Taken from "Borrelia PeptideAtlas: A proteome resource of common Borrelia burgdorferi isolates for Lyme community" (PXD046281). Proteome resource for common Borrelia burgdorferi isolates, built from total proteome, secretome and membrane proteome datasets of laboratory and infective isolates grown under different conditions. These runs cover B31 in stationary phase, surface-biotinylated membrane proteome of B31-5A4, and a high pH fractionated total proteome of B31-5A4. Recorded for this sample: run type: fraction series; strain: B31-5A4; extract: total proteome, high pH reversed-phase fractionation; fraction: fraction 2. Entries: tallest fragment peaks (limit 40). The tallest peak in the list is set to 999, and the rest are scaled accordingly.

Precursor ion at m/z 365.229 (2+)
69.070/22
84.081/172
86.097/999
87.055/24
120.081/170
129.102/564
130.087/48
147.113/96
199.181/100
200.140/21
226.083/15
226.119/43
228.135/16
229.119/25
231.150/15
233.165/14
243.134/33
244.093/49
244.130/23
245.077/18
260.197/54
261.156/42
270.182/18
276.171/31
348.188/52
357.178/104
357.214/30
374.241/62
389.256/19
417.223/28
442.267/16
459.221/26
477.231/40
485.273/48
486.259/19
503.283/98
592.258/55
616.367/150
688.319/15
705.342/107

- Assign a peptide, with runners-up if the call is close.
  1. IIAGN(deam)LK - almost certain, 99%

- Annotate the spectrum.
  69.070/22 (n/a)
84.081/172 (imm(K-NH3))
86.097/999 (imm(L/I))
87.055/24 (n/a)
120.081/170 (n/a)
129.102/564 (y1-H2O)
130.087/48 (y1-NH3)
147.113/96 (y1)
199.181/100 (a2)
200.140/21 (n/a)
226.083/15 (n/a)
226.119/43 (n/a)
228.135/16 (n/a)
229.119/25 (internal-N(deam)L)
231.150/15 (n/a)
233.165/14 (n/a)
243.134/33 (n/a)
244.093/49 (internal-AGN(deam))
244.130/23 (n/a)
245.077/18 (n/a)
260.197/54 (y2)
261.156/42 (n/a)
270.182/18 (n/a)
276.171/31 (n/a)
348.188/52 (n/a)
357.178/104 (internal-IAGN(deam))
357.214/30 (y3-H2O)
374.241/62 (n/a)
389.256/19 (n/a)
417.223/28 (n/a)
442.267/16 (n/a)
459.221/26 (n/a)
477.231/40 (n/a)
485.273/48 (n/a)
486.259/19 (y5-NH3)
503.283/98 (y5)
592.258/55 (n/a)
616.367/150 (y6)
688.319/15 (n/a)
705.342/107 (n/a)

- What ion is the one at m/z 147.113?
  It is y1 at m/z 147.113: the last residue (K), charge 1+.

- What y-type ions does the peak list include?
  y1, y2, y5 and y6.